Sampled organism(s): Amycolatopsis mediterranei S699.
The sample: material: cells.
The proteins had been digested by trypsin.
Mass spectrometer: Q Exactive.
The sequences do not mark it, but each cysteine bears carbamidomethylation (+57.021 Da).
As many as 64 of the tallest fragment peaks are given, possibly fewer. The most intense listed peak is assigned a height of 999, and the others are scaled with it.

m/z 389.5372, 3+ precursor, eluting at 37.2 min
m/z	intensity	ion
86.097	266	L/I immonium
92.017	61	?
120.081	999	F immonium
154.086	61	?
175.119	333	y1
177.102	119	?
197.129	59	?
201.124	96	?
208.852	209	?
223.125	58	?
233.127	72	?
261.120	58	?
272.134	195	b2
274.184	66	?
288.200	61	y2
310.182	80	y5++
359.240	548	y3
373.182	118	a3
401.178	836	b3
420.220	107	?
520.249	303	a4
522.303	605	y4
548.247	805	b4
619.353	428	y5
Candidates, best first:
#1 RDEFPYAIR	99%
Chemical formula: C53H79N15O15
Intensity explained: 85%
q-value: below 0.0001
Neutral mass: 1165.590 Da